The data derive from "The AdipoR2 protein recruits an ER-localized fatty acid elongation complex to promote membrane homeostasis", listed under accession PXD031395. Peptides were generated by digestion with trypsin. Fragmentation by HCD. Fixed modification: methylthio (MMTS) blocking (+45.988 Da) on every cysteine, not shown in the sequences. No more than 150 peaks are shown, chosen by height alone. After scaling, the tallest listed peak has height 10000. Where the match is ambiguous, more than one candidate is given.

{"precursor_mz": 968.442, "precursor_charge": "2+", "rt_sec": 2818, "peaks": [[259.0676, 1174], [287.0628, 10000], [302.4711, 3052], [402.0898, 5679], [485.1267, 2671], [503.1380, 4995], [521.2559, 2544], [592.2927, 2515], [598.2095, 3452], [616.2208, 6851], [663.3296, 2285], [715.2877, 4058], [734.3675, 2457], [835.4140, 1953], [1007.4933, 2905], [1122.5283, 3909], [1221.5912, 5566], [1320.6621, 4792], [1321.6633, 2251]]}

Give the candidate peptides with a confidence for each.
1. CHDTLVVDTATAAATSGEK - 0.99

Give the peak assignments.
259.0676 is a(2); 287.0628 is b(2); 402.0898 is b(3); 485.1267 is b(4)-18; 503.1380 is b(4); 521.2559 is y(5); 592.2927 is y(6); 598.2095 is b(5)-18; 616.2208 is b(5); 663.3296 is y(7); 715.2877 is b(6); 734.3675 is y(8); 835.4140 is y(9); 1007.4933 is y(11); 1122.5283 is y(12); 1221.5912 is y(13); 1320.6621 is y(14); 1321.6633 is y(14) isotope

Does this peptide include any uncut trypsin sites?
Count: 0.

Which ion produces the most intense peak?
The signal at m/z 287.0628 is annotated b(2): the first 2 residues (CH), charge 1+.

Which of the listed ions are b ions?
b2, b3, b4, b5 and b6.

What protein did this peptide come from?
Ubiquitin-like protein 1-ribosomal protein eS31 fusion protein (rps-27A, P37165, Caenorhabditis elegans), residues 138 to 156.